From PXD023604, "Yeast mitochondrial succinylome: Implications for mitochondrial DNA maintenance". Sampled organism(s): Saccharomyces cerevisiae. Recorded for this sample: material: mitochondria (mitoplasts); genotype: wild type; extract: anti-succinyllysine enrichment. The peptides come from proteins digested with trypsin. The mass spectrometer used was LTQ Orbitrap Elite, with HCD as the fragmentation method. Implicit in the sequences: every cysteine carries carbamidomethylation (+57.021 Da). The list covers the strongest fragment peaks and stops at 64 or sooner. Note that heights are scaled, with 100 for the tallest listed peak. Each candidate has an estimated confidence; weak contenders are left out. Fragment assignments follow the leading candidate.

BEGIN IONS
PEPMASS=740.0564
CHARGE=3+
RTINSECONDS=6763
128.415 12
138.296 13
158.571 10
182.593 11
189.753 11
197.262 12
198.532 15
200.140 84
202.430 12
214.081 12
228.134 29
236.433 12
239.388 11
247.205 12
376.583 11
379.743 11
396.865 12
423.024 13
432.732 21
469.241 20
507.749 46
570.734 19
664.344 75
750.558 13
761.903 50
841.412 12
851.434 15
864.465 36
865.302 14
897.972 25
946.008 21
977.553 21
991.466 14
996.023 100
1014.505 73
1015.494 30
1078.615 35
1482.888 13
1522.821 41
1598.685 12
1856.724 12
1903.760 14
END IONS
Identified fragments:
996.023 → y18(2+)
200.140 → a2
1014.505 → y7
761.903 → y13(2+)
507.749 → y7(2+)
1522.821 → y13
228.134 → b2
897.972 → y16(2+)
469.241 → PVNSA internal
Proposed sequence: NIPVNSAPGALGLPEK(+100.02)EFHK (very low, 25%) / NIPVNSAPGALGLPEKEFHK(+100.02) (very low, 15%)